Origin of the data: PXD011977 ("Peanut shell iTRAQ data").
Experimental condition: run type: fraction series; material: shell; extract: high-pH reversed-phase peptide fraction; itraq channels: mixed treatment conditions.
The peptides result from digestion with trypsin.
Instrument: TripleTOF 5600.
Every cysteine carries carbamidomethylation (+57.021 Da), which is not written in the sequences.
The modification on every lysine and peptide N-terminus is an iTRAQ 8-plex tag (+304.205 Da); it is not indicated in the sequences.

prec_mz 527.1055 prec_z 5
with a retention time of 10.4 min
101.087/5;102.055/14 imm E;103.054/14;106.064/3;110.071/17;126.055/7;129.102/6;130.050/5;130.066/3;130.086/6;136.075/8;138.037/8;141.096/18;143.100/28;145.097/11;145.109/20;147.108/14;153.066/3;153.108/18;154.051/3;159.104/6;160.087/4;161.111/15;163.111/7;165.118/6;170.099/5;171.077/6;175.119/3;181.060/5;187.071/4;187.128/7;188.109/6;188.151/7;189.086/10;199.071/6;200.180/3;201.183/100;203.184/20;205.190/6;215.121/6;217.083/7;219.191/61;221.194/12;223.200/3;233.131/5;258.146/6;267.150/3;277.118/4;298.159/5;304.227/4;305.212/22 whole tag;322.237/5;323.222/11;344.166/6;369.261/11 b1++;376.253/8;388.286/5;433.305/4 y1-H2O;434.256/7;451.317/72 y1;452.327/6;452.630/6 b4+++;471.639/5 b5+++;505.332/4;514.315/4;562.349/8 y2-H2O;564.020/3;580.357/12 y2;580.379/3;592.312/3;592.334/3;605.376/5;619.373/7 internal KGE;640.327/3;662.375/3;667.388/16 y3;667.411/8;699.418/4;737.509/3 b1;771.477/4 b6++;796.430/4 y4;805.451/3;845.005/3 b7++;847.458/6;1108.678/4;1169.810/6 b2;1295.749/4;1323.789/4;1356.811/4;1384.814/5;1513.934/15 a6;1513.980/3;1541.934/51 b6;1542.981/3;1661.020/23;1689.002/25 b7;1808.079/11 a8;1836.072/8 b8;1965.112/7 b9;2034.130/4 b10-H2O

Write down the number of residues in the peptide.
It has 12 residues.

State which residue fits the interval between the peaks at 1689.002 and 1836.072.
The match is phenylalanine (F): gap 147.070, residue mass 147.068.

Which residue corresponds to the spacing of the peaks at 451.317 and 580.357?
The gap equals 129.040 and corresponds to glutamate (E), which has a residue mass of 129.043.

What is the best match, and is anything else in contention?
1. KKGEGEFFESEK | firm, 99%